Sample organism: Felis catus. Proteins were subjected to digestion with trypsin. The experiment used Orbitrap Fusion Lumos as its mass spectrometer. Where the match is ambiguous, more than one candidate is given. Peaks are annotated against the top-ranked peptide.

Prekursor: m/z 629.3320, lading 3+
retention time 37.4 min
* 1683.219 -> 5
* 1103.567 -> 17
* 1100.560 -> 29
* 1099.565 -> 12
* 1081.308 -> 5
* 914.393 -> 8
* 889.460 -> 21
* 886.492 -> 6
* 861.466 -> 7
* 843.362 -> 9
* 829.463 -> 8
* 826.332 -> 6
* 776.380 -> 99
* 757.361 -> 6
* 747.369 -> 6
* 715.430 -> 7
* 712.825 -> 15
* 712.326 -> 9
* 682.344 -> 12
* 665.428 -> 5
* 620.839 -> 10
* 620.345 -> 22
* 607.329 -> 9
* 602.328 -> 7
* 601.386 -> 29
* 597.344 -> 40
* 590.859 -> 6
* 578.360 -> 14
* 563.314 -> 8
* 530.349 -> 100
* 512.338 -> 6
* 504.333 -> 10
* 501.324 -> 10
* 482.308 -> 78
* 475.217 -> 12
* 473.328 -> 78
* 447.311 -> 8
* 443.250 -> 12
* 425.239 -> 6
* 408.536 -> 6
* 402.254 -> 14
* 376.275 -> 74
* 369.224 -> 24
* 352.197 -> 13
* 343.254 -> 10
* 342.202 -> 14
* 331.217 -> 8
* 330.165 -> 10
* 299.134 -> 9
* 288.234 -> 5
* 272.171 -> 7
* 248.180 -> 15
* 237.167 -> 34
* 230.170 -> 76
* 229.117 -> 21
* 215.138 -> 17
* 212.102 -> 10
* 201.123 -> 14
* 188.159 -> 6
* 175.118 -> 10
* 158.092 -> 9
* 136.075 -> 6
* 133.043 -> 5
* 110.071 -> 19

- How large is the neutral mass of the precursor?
  1884.974 Da, i.e. (m/z − 1.00728) × 3.

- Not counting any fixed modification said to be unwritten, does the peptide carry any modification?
  Yes: a TMT 6/10/11-plex tag on K17.

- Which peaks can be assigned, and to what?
  376.275 y1, 473.328 y2, 237.167 y2++, 530.349 y3, 601.386 y4, 715.430 y5, 886.492 y7, 229.117 b2, 342.202 b3, 443.250 b4, 512.338 y3-H2O, 425.239 b4-H2O, 201.123 a2, 299.134 int. PNS, 330.165 int. DIT, 230.170 tag ion

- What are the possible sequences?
  LDITPNSGTTGNNAGPK(tmt)
Probability correct: 0.99

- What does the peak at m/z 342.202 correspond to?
  m/z 342.202, ion b3, the first 3 residues (LDI), charge 1+.

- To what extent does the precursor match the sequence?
  Taking 629.3321 as the calculated m/z, the error equals -0.1 ppm.

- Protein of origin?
  N-myc downstream-regulated gene 1 protein (NDRG1, A0ABI7WCY6), residues 411 to 427.

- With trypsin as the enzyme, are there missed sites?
  None present.